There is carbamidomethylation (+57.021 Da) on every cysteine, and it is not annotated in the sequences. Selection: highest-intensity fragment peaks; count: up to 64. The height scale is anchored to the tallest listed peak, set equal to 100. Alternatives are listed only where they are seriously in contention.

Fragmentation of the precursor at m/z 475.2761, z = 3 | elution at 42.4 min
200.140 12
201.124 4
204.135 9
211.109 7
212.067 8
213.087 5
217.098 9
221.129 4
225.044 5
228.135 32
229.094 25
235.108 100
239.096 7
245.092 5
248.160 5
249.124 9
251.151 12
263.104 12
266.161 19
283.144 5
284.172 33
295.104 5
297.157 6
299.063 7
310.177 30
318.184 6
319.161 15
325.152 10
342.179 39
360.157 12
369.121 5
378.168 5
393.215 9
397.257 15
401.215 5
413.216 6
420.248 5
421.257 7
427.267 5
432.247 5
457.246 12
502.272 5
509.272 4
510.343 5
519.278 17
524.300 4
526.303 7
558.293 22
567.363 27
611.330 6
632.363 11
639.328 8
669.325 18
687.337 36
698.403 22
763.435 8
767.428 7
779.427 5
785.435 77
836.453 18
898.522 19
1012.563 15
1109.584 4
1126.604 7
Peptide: AIINNISMGLLHK
Conf.: 0.99
Molecular formula: C63H110N18O17S
Calculated monoisotopic mass: 1422.8017 Da
Error: +3.3 ppm
Explained intensity: 35%
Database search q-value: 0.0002
Taxon: Galleria mellonella
Measured neutral mass: 1422.806 Da
Residues whose order the peaks leave open: A1-I3, H12-K13
Assigned peaks: 284.172 y2; 397.257 y3; 510.343 y4; 567.363 y5; 698.403 y6; 785.435 y7; 898.522 y8; 1012.563 y9; 1126.604 y10; 526.303 b5; 266.161 y2-H2O; 767.428 y7-H2O; 1109.584 y10-NH3; 509.272 b5-NH3; 342.179 internal-INN; 421.257 internal-GLLH

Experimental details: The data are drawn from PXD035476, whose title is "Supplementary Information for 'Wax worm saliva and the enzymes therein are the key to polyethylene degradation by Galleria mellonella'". The sample material stems from Galleria mellonella. Sample details: material: saliva; time: larva; medium: beeswax. For digestion, trypsin was used. Which instrument? Q Exactive HF.